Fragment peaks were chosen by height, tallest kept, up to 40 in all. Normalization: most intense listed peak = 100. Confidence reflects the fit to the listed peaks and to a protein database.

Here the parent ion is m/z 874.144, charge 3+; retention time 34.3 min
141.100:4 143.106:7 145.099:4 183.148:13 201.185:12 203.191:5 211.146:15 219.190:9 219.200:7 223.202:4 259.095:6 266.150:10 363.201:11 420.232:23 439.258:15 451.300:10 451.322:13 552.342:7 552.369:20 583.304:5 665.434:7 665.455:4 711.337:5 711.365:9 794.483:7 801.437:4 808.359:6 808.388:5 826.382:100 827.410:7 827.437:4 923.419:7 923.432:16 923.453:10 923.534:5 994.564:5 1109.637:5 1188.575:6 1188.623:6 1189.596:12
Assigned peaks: y1+ 451.322, y2+ 552.369, y3+ 665.455, y4+ 794.483, y5+ 923.534, y6+ 994.564, b1+ 420.232, b2+ 583.304, b3+ 711.365, b4+ 826.382, b5+ 923.432, b8+ 1188.575, b4-H2O+ 808.388, PPA internal 266.150, PPPA internal 363.201
Putative peptide: (itraq8)-DYQDPPPAPLIDAEELTK(itraq8) - almost certain
Mods: an iTRAQ 8-plex tag on the N-terminus and an iTRAQ 8-plex tag on K18; Elemental formula: C104[13C]14H186N26[15N]2O38; Intensity explained: 56%; Neutral mass: 2619.410 Da; Residues the ladder does not order: P6-A8, P9-D12

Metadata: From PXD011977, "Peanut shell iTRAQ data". Taxonomy: Arachis hypogaea. Experimental condition: run type: fraction series; material: shell; extract: high-pH reversed-phase peptide fraction; itraq channels: mixed treatment conditions. Digestion of the proteins employed trypsin. The spectra were recorded on TripleTOF 5600.